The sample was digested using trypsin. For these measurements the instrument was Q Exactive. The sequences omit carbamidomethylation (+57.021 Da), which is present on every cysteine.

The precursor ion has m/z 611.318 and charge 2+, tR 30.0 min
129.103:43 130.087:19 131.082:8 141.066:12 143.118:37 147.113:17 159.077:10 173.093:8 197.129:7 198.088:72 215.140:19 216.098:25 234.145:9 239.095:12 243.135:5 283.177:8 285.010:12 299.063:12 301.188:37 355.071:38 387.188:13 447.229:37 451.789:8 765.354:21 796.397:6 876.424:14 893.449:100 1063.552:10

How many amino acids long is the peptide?
12 amino acid residues.

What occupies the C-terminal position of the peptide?
Lysine, symbol K.

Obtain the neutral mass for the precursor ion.
That works out to 1220.621 Da: (m/z − 1.00728) × 2.

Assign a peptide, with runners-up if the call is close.
* ASGIPDRFSGSK (confidence 99%)

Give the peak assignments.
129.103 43 y1-H2O
130.087 19 y1-NH3
131.082 8 a2
141.066 12 b2-H2O
143.118 37 ?
147.113 17 y1
159.077 10 b2
173.093 8 ?
197.129 7 ?
198.088 72 b3-H2O
215.140 19 ?
216.098 25 b3
234.145 9 y2
239.095 12 ?
243.135 5 ?
283.177 8 ?
285.010 12 ?
299.063 12 ?
301.188 37 ?
355.071 38 ?
387.188 13 ?
447.229 37 y8^2
451.789 8 ?
765.354 21 ?
796.397 6 y7
876.424 14 y8-NH3
893.449 100 y8
1063.552 10 y10